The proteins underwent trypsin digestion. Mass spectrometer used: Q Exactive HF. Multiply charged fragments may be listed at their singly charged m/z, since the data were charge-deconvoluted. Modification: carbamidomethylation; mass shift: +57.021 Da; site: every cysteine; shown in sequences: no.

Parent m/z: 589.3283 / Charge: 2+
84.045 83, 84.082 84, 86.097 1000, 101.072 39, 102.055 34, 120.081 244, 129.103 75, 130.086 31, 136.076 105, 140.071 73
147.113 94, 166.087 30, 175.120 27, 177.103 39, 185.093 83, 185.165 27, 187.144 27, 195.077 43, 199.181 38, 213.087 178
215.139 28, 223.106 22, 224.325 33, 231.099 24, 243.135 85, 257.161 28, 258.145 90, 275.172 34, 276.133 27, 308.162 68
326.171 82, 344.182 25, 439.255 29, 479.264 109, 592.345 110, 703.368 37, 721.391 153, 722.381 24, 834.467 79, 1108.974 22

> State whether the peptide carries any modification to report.
Nope.

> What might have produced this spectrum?
ETLLELGFQK, 99%

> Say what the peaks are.
147.113 y1, 275.172 y2, 479.264 y4, 592.345 y5, 721.391 y6, 834.467 y7, 231.099 b2, 344.182 b3, 129.103 y1-H2O, 130.086 y1-NH3, 257.161 y2-H2O, 258.145 y2-NH3, 213.087 b2-H2O, 326.171 b3-H2O, 439.255 b4-H2O, 102.055 a1, 187.144 int TL-CO, 215.139 int TL, 243.135 int LE, 276.133 int FQ, 84.045 imm E-H2O, 84.082 imm K-NH3, 86.097 imm L/I, 101.072 imm Q, 120.081 imm F

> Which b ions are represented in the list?
b2 and b3.

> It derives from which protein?
ABC transporter domain-containing protein (SMACR_09589, A0A8S8ZD37), residues 879 to 888.

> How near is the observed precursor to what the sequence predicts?
Calculation gives m/z 589.3268, hence an error of +2.6 ppm.

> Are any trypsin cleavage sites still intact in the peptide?
It has none.